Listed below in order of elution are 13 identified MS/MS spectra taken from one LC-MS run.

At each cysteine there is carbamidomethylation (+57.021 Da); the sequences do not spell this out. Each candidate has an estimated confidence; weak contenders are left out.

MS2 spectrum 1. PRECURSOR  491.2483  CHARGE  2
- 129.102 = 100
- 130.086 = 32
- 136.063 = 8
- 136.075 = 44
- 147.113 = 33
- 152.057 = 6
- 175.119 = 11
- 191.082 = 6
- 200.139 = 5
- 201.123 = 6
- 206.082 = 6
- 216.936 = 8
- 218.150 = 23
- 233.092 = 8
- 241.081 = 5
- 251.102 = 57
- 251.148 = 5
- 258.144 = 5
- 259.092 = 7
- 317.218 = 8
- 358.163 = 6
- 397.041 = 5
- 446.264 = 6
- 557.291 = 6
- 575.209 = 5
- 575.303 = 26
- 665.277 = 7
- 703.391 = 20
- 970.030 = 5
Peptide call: DYKEEVAK (prob. 99%)
Modified residues: none
Elemental formula: C43H68N10O16
Protein's organism: Proteus mirabilis
Stretches of unproven order: D1-Y2
Identified fragments:
m/z 129.102: y1-H2O+
m/z 130.086: y1-NH3+
m/z 136.075: Y immonium
m/z 147.113: y1+
m/z 200.139: y2-H2O+
m/z 201.123: y2-NH3+
m/z 218.150: y2+
m/z 241.081: EE-H2O internal
m/z 251.102: a2+
m/z 258.144: KE internal
m/z 259.092: EE internal
m/z 317.218: y3+
m/z 358.163: EEV internal
m/z 446.264: y4+
m/z 557.291: y5-H2O+
m/z 575.303: y5+
m/z 665.277: b5+
m/z 703.391: y6+

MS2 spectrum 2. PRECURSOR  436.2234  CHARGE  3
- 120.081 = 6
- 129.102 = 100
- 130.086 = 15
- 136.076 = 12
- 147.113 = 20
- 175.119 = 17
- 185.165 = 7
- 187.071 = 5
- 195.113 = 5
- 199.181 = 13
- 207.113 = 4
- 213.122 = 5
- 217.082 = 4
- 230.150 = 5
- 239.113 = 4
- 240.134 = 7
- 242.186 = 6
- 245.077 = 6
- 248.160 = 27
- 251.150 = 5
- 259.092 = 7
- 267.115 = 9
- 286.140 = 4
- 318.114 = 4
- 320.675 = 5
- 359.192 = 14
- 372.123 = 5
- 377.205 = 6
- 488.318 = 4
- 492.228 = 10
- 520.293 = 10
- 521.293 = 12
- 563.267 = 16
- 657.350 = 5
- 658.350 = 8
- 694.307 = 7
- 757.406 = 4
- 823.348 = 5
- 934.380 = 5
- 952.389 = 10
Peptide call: ILKEEMADETK (prob. 99%)
Modified residues: none
Elemental formula: C55H95N13O21S
Protein's organism: Proteus mirabilis
Stretches of unproven order: I1-K3
Identified fragments:
m/z 129.102: y1-H2O+
m/z 130.086: y1-NH3+
m/z 147.113: y1+
m/z 199.181: a2+
m/z 230.150: y2-H2O+
m/z 248.160: y2+
m/z 318.114: MAD internal
m/z 359.192: y3-H2O+
m/z 377.205: y3+
m/z 492.228: y4+
m/z 563.267: y5+
m/z 694.307: y6+
m/z 823.348: y7+
m/z 934.380: y8-H2O+
m/z 952.389: y8+

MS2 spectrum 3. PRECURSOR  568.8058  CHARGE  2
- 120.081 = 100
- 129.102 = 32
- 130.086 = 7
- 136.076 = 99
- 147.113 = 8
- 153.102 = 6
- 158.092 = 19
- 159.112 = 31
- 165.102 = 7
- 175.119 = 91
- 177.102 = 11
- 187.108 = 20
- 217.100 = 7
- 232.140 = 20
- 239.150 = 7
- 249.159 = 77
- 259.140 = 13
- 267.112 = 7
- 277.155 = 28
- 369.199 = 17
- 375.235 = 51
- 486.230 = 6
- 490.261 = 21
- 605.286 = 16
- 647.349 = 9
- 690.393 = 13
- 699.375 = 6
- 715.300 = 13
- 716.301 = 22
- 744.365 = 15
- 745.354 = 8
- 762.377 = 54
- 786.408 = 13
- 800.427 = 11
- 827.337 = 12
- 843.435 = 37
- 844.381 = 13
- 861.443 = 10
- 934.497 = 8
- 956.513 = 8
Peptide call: YIVRDDVTR (prob. 99%)
Modified residues: none
Elemental formula: C49H81N15O16
Protein's organism: Proteus mirabilis
Stretches of unproven order: Y1-I2, V3-R4
Identified fragments:
m/z 136.076: Y immonium
m/z 158.092: y1-NH3+
m/z 175.119: y1+
m/z 249.159: a2+
m/z 277.155: b2+
m/z 375.235: y3+
m/z 486.230: VRDD internal
m/z 490.261: y4+
m/z 605.286: y5+
m/z 647.349: b5+
m/z 744.365: b6-H2O+
m/z 745.354: b6-NH3+
m/z 762.377: b6+
m/z 843.435: b7-H2O+
m/z 861.443: b7+
m/z 956.513: y8-NH3+

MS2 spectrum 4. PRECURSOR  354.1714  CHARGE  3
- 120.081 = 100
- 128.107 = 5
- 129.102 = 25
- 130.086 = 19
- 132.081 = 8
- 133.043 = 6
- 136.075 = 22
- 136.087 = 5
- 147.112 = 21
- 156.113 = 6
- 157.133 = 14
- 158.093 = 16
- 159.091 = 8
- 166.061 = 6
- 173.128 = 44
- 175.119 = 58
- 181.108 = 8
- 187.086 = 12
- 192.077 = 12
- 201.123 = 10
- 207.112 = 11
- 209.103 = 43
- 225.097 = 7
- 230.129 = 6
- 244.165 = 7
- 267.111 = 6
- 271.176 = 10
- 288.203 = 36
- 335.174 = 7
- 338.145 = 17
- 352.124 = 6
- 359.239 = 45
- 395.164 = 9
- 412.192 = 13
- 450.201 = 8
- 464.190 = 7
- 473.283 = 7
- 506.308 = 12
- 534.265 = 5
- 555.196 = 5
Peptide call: AHEGCFALR (prob. 99%)
Modified residues: only the fixed ones
Elemental formula: C45H69N15O13S
Protein's organism: Proteus mirabilis
Stretches of unproven order: A1-H2
Identified fragments:
m/z 120.081: F immonium
m/z 133.043: C(cam) immonium
m/z 158.093: y1-NH3+
m/z 175.119: y1+
m/z 181.108: a2+
m/z 209.103: b2+
m/z 271.176: y2-NH3+
m/z 288.203: y2+
m/z 338.145: b3+
m/z 359.239: y3+
m/z 395.164: b4+
m/z 506.308: y4+
m/z 555.196: b5+

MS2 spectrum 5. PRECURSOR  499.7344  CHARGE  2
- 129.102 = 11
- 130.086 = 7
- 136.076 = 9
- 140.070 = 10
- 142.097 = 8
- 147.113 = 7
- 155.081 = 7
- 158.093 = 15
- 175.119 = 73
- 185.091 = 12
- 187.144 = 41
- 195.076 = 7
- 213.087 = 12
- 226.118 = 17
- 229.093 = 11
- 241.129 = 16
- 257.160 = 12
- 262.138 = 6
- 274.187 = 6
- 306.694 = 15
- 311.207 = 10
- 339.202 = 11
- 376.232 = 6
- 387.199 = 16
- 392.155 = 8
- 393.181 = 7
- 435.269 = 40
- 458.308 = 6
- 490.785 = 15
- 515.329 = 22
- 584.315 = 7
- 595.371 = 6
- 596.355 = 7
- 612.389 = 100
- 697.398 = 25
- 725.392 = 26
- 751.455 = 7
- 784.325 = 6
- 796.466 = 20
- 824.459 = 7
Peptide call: TLNNYMDK (prob. 90%)
Modified residues: none
Elemental formula: C42H67N11O15S
Protein's organism: Proteus mirabilis
Stretches of unproven order: T1-L2, N3-Y5
Identified fragments:
m/z 129.102: y1-H2O+
m/z 130.086: y1-NH3+
m/z 136.076: Y immonium
m/z 147.113: y1+
m/z 187.144: a2+
m/z 262.138: y2+
m/z 393.181: y3+
m/z 784.325: y6+

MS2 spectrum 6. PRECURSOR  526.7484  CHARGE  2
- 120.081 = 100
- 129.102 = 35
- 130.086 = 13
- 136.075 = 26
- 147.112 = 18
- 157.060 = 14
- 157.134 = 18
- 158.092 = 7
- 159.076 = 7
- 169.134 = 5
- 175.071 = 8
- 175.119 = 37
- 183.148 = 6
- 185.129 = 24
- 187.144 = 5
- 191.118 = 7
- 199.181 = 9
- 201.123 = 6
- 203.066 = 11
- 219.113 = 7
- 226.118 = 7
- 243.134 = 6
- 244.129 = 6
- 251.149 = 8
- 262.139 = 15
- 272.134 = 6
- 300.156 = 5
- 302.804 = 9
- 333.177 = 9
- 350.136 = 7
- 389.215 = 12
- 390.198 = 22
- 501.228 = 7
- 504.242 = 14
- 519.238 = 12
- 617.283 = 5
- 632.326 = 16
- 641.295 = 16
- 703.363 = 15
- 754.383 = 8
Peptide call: SDFALEGADK (prob. 99%)
Modified residues: none
Elemental formula: C45H69N11O18
Protein's organism: Proteus mirabilis
Stretches of unproven order: S1-D2
Identified fragments:
m/z 120.081: F immonium
m/z 129.102: y1-H2O+
m/z 130.086: y1-NH3+
m/z 147.112: y1+
m/z 157.134: AL-CO internal
m/z 175.071: a2+
m/z 185.129: AL internal
m/z 191.118: FA-CO internal
m/z 203.066: b2+
m/z 219.113: FA internal
m/z 243.134: LE internal
m/z 244.129: y2-H2O+
m/z 262.139: y2+
m/z 300.156: LEG internal
m/z 333.177: y3+
m/z 350.136: b3+
m/z 390.198: y4+
m/z 501.228: y5-H2O+
m/z 519.238: y5+
m/z 632.326: y6+
m/z 703.363: y7+

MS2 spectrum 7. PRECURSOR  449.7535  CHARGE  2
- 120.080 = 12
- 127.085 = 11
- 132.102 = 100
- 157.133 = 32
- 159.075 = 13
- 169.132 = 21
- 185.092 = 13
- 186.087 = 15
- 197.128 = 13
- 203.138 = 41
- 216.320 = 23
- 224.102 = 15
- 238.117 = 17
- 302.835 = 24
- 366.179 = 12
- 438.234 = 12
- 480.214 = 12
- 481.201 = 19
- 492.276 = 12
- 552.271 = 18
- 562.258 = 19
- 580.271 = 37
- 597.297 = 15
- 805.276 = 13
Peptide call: GPSAANVVAI (prob. 90%)
Modified residues: none
Elemental formula: C39H67N11O13
Protein's organism: Proteus mirabilis
Stretches of unproven order: G1-V7
Identified fragments:
m/z 127.085: a2+
m/z 132.102: y1+
m/z 159.075: SA internal
m/z 185.092: PS internal
m/z 186.087: AN internal
m/z 203.138: y2+
m/z 224.102: b3-H2O+
m/z 366.179: b5-H2O+
m/z 480.214: b6-H2O+
m/z 481.201: b6-NH3+
m/z 580.271: b7-NH3+
m/z 597.297: b7+

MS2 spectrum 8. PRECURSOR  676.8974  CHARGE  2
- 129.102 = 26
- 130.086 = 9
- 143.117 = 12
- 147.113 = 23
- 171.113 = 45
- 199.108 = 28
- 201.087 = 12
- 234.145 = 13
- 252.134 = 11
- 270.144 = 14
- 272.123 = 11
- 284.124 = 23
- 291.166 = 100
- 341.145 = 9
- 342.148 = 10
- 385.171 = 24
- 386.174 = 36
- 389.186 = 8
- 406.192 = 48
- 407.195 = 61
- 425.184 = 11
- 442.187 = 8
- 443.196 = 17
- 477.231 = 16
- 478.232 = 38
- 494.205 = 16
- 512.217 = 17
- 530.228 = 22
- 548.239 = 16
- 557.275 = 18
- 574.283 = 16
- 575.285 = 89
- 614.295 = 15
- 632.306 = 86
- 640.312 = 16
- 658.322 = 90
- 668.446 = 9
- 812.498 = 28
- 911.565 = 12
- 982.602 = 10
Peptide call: AVAEAVGSPAVIIR (prob. 90%)
Modified residues: none
Elemental formula: C60H105N17O18
Protein's organism: Proteus mirabilis
Stretches of unproven order: A1-V2, A3-E4, G7-S8, P9-R14
Identified fragments:
m/z 143.117: a2+
m/z 171.113: b2+
m/z 668.446: y6+
m/z 812.498: y8+
m/z 911.565: y9+
m/z 982.602: y10+

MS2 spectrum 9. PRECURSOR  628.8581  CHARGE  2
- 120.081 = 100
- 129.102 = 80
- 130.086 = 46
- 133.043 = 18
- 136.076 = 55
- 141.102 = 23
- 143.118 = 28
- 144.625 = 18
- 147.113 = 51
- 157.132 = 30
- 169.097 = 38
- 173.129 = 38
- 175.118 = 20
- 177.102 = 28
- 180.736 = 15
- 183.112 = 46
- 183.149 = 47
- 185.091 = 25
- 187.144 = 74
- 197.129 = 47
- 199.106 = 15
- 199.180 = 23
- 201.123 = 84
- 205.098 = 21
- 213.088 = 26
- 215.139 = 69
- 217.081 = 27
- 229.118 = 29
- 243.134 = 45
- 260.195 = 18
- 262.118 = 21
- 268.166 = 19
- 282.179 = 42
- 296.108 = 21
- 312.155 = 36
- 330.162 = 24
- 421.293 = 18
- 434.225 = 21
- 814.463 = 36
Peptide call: IESLPALVASEK (prob. 90%)
Modified residues: none
Elemental formula: C56H97N13O19
Protein's organism: Proteus mirabilis
Stretches of unproven order: I1-E2, P5-V8, A9-E11
Identified fragments:
m/z 129.102: y1-H2O+
m/z 130.086: y1-NH3+
m/z 147.113: y1+
m/z 215.139: a2+
m/z 243.134: b2+
m/z 282.179: LPA internal
m/z 312.155: b3-H2O+
m/z 330.162: b3+
m/z 434.225: y4+
m/z 814.463: y8+

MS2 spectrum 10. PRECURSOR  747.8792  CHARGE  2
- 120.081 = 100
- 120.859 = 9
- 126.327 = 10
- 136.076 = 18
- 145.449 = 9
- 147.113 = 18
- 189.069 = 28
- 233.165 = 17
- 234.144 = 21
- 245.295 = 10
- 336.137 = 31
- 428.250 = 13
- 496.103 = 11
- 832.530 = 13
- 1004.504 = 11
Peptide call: MGFIEDVENILSK (prob. 90%)
Modified residues: none
Elemental formula: C66H107N15O22S
Protein's organism: Proteus mirabilis
Stretches of unproven order: M1-G2, I4-L11
Identified fragments:
m/z 120.081: F immonium
m/z 147.113: y1+
m/z 189.069: b2+
m/z 234.144: y2+
m/z 336.137: b3+
m/z 428.250: NILS internal

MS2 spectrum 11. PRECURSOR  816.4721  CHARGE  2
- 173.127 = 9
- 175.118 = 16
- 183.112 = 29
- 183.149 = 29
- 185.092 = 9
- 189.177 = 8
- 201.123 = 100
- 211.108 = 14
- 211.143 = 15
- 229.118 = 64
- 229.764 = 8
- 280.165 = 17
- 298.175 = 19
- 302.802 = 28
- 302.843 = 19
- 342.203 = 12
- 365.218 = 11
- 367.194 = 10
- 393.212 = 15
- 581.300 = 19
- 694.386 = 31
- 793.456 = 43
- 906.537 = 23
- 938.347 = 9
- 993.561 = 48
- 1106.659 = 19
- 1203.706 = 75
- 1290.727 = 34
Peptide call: EVISPLSLVITAFSR (prob. 99%)
Modified residues: none
Elemental formula: C75H126N18O22
Protein's organism: Proteus mirabilis
Stretches of unproven order: E1-V2, T11-S14
Identified fragments:
m/z 175.118: y1+
m/z 183.149: PL-CO internal
m/z 185.092: SP internal
m/z 201.123: a2+
m/z 211.108: b2-H2O+
m/z 211.143: PL internal
m/z 229.118: b2+
m/z 280.165: ISP-H2O internal
m/z 298.175: ISP internal
m/z 342.203: b3+
m/z 581.300: y5+
m/z 694.386: y6+
m/z 793.456: y7+
m/z 906.537: y8+
m/z 993.561: y9+
m/z 1106.659: y10+
m/z 1203.706: y11+
m/z 1290.727: y12+

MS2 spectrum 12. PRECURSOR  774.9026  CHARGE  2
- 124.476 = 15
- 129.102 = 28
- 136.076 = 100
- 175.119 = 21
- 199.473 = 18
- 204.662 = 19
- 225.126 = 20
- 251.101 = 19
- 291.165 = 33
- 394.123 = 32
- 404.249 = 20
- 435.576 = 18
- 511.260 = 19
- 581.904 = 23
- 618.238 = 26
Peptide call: (-17.03)-QLDYDILVMALGSK (prob. 90%)
Modified residues: cyclisation to pyroglutamate on the N-terminus
Elemental formula: C70H113N15O22S
Protein's organism: Proteus mirabilis
Stretches of unproven order: Q1-L2, D3-D5, I6-A10, G12-K14
Identified fragments:
m/z 129.102: y1-H2O+
m/z 136.076: Y immonium
m/z 225.126: b2+
m/z 291.165: y3+
m/z 394.123: DYD internal
m/z 404.249: y4+
m/z 618.238: b5+

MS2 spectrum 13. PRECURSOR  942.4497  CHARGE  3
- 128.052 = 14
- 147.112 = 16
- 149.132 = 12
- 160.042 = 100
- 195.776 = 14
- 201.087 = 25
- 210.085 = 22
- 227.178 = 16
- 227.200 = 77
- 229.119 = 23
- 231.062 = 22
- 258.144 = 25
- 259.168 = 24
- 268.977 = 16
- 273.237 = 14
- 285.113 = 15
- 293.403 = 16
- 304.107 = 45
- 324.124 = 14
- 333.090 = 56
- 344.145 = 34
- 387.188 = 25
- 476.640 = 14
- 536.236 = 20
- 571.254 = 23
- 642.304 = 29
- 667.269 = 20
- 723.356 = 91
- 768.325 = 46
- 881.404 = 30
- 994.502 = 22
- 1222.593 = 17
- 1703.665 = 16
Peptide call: DDILNAVAEMSVMDVVELITMMEEK (prob. 90%)
Modified residues: none
Elemental formula: C119H201N27O43S4
Protein's organism: Proteus mirabilis
Stretches of unproven order: L4-A6, V7-V15, V16-E17, M22-E24
Identified fragments:
m/z 147.112: y1+
m/z 201.087: AE internal
m/z 229.119: DI internal
m/z 231.062: b2+
m/z 258.144: y2-H2O+
m/z 344.145: b3+
m/z 387.188: y3-H2O+
m/z 536.236: y4+
m/z 642.304: b6+
m/z 667.269: y5+
m/z 723.356: b7-H2O+
m/z 768.325: y6+
m/z 881.404: y7+
m/z 994.502: y8+
m/z 1222.593: y10+

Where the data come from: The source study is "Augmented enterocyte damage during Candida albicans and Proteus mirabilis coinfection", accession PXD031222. Organisms in this study: Candida albicans and Proteus mirabilis HI4320. Recorded for this sample: strain: HI4320; medium: KBM cell culture medium; treatment: none (unconditioned medium); time: 5 h. Enzyme: trypsin. Measurements were performed with Q Exactive HF as the instrument.